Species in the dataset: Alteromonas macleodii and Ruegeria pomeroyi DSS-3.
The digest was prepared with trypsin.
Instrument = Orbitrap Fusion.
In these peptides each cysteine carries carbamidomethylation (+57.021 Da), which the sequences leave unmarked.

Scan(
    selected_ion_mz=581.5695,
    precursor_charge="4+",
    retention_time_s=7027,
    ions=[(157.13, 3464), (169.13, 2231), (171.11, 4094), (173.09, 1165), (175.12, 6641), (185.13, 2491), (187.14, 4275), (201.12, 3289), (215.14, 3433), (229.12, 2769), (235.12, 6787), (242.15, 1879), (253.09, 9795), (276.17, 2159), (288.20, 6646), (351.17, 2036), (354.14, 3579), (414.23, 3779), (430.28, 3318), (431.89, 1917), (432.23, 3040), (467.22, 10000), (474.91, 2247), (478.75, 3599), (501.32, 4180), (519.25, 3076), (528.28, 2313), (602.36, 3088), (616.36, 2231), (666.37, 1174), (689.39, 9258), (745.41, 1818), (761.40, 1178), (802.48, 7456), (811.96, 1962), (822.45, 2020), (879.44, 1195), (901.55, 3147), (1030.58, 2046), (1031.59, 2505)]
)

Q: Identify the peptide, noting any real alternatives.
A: LTHDPHLAASLHEVLSTAAAIR - 0.99

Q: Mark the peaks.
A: internal LA-CO 157.13 | internal TA 173.09 | y1 175.12 | internal LA 185.13 | a2 187.14 | internal SL 201.12 | b2 215.14 | internal EV 229.12 | internal PH 235.12 | internal HD 253.09 | y2 288.20 | b6++ 351.17 | internal THD 354.14 | y4 430.28 | b12+++ 431.89 | b12+++ M+1 432.23 | b4 467.22 | b13+++ 474.91 | b9++ 478.75 | y5 501.32 | y6 602.36 | y7 689.39 | b14++ 761.40 | y8 802.48 | y16++ 811.96 | y9 901.55 | y10 1030.58 | y10 M+1 1031.59

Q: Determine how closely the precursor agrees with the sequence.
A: The calculated m/z equals 581.5684; accordingly, the error equals +1.9 ppm.

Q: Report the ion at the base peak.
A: m/z 467.22 is due to b4, that is, the first 4 residues (LTHD), charge 1+.

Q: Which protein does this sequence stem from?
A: Transcriptional regulator, putative (SPO1022, Q5LUN1, Ruegeria pomeroyi), residues 129 to 150.